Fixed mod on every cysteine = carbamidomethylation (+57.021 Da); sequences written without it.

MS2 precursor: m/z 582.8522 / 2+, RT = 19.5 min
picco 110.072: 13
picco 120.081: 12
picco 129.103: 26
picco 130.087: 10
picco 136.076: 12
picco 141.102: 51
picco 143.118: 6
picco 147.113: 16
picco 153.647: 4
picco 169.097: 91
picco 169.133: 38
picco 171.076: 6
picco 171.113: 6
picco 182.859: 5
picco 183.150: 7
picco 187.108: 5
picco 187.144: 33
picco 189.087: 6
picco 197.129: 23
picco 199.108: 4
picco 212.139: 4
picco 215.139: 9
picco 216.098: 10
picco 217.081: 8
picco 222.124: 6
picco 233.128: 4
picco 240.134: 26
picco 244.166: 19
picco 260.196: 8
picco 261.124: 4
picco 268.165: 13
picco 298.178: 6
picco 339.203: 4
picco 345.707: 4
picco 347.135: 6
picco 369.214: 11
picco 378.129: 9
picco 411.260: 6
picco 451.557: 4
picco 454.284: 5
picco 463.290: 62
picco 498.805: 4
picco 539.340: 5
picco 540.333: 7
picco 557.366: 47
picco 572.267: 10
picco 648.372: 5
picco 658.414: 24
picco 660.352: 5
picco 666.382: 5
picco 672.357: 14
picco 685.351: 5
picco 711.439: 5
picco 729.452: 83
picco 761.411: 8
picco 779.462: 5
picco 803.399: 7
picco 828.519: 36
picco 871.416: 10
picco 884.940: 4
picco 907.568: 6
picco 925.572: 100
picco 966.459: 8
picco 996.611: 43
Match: APAPVATPSLLK (prob. 99%)
PTMs: none
Share of listed intensity explained: 74%
Bond coverage: 8 of 11
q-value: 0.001
Protein match: Bifunctional purine biosynthetic protein ADE5,7 (ADE57, P07244)
Position in protein: 241-252
Organism: Saccharomyces cerevisiae
Specificity: one end was not made by the enzyme
Residues the ladder does not order: A1-P2, P8-L10
Ions assigned: 129.103 is y1-H2O; 130.087 is y1-NH3; 141.102 is a2; 143.118 is VA-CO internal; 147.113 is y1; 169.097 is b2; 169.133 is PV-CO internal; 171.113 is VA internal; 197.129 is PV internal; 199.108 is TP internal; 212.139 is a3; 222.124 is b3-H2O; 240.134 is b3; 260.196 is y2; 268.165 is APV internal; 298.178 is PSL internal; 339.203 is APVA internal; 369.214 is PVAT internal; 411.260 is PSLL internal; 454.284 is y9-H2O²⁺; 463.290 is y9²⁺; 498.805 is y10²⁺; 557.366 is y5; 658.414 is y6; 711.439 is y7-H2O; 729.452 is y7; 828.519 is y8; 907.568 is y9-H2O; 925.572 is y9; 996.611 is y10

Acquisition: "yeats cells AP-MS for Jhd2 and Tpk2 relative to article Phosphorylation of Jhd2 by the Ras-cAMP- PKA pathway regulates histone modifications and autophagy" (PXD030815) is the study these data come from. Sampled organism(s): Saccharomyces cerevisiae. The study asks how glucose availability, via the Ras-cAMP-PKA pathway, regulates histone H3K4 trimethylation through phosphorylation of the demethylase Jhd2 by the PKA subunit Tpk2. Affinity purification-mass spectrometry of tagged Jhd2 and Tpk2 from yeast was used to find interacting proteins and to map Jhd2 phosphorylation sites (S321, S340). Recorded for this sample: material: affinity-purified protein complexes from cell lysate; medium: YPD rich medium; time: grown to OD600 1.0; extract: anti-FLAG or IgG bead affinity purification, on-bead trypsin digest. Digestion enzyme: trypsin. MS2 spectra: HCD, acquired on Q Exactive HF.